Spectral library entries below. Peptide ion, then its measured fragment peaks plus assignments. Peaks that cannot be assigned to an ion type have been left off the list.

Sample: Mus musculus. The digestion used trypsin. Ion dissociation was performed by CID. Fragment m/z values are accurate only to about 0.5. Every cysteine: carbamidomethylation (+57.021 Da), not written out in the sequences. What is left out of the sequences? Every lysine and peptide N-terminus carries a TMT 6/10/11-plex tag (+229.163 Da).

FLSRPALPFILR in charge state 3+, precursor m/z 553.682
175.10/97 y1
367.23/942 b4(2+)
377.20/83 b1
401.23/36 y3
451.43/47 b6(2+)
463.93/73 y8(2+)
490.22/120 b2
491.19/35 b2 isotope
507.73/171 b7(2+)
541.86/84 y9(2+)
547.78/383 precursor-18(3+)
577.23/131 b3
629.90/409 b9(2+)
641.80/112 y11(2+)
645.24/459 y5
646.17/82 y5 isotope
686.35/1000 b10(2+)
715.34/160 b4-18
733.31/39 b4
742.98/934 b11(2+)
758.43/51 y6
926.59/769 y8
Probability: 99%

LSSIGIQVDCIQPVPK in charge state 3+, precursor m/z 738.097
335.28/215 y4(2+)
376.23/62 y1
399.12/122 y5(2+)
473.24/979 y2
474.20/74 y2 isotope
517.05/93 b3
630.38/134 b4
651.84/297 b10(2+)
669.24/1000 y4
670.17/226 y4 isotope
708.36/448 b11(2+)
772.41/229 b12(2+)
797.43/231 y5
798.26/144 y5 isotope
800.30/292 b6
820.88/118 b13(2+)
870.55/650 b14(2+)
928.49/77 b7
1027.42/208 b8
1028.59/75 b8 isotope
1302.59/63 b10
1415.57/100 b11
1543.64/115 b12
Probability: 99%

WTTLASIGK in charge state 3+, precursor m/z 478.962
273.84/46 y3(2+)
317.26/41 y4(2+)
376.17/98 y1
377.28/13 y1 isotope
401.80/46 b5(2+)
433.17/794 y2
434.18/114 y2 isotope
436.12/78 b6-18(2+)
445.27/76 b6(2+)
472.93/369 precursor-18(3+)
492.79/1000 b7-18(2+)
501.77/440 b7(2+)
530.28/219 b8(2+)
546.19/23 y3
802.19/31 b5
871.51/103 b6-18
889.11/44 b6
890.18/15 b6 isotope
Probability: 99%

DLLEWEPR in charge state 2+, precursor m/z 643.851
272.10/434 y2
345.15/86 b1
458.15/33 b2
571.24/63 b3
587.10/270 y4
588.03/44 y4 isotope
634.65/87 precursor-18(2+)
700.19/270 b4
701.25/41 b4 isotope
829.25/28 y6
886.31/92 b5
942.31/78 y7
1015.43/1000 b6
Probability: 99%